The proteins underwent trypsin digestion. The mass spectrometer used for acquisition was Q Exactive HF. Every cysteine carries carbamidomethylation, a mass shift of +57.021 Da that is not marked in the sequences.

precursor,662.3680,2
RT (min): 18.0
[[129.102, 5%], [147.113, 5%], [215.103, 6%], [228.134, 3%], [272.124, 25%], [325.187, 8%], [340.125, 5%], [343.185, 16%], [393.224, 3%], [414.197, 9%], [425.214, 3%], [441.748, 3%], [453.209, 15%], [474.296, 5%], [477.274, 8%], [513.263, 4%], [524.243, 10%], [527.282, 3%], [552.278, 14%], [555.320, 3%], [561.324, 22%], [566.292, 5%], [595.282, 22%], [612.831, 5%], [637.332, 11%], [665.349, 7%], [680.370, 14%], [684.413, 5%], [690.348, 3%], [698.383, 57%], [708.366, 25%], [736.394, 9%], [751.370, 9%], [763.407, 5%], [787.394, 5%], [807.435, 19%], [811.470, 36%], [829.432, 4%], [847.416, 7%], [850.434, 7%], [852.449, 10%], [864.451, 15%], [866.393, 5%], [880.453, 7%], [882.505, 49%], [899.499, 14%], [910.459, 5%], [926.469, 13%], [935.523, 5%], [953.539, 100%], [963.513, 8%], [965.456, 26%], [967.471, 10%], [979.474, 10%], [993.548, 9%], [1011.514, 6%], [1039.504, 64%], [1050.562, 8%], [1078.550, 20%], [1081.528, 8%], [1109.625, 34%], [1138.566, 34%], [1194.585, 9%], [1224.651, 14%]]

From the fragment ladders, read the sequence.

With a charge of 2+, the precursor at m/z 662.3680 amounts to 1322.721 Da as a neutral molecule.

The y ions, taken from the C-terminus, build up from water plus a proton (19.018):
y1 147.113: +128.095 = K
y(n) 474.296: +327.183 = an unread stretch
y(n) 561.324: +87.028 = S
y(n) 698.383: +137.059 = H
y(n) 811.470: +113.087 = L/I
y(n) 882.505: +71.035 = A
y(n) 953.539: +71.034 = A
y(n) 1109.625: +156.086 = a gap that fits R, or G + V (order open)
y(n) 1224.651: +115.026 = a mass that would fit D
Remainder from the last y ion to MH+: 99.08 = V

With a proton (1.007) as the starting point, the b ladder from the N-terminus reads:
b2 215.103: +214.096 = a gap that fits D + V (order open)
b3 272.124: +57.021 = G
b(n) 513.263: +241.139 = a gap that fits L/I + Q (order open)
b(n) 763.407: +250.144 = a gap that fits H + L/I (order open)
b(n) 850.434: +87.027 = S
b(n) 965.456: +115.022 = D
b(n) 1078.550: +113.094 = L/I
From the last b ion up to MH+ less water: 227.17 = a gap that fits K + V (order open)

The complement of y 953.539 lies 99.07 from b 272.124: V
The complement of y 147.113 lies 99.07 from b 1078.550: V

Partial sequence: V[115.026]GVAALHSDLVK. I and L are not distinguished.

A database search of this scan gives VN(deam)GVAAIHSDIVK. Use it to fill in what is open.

N(deam) accounts for the 115.026 gap (calc. 115.027).
Peptide mass: 1322.719 Da (calculated).

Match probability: 0.99
Explained peaks: 953.539 y9; 698.383 y6; 882.505 y8; 811.470 y7; 1109.625 y11; 965.456 b10; 272.124 b3; 561.324 y5; 1078.550 b11; 453.209 internal-IHSD; 1224.651 y12; 680.370 y6-H2O; 1050.562 a11; 477.274 y9^2; 850.434 b9; 215.103 b2; 129.102 y1-H2O; 474.296 y4; 340.125 internal-HSD; 147.113 y1; 763.407 b8; 612.831 y12^2; 935.523 y9-H2O; 513.263 b6; 555.320 y11^2; 228.134 internal-GVA; 393.224 internal-AAIH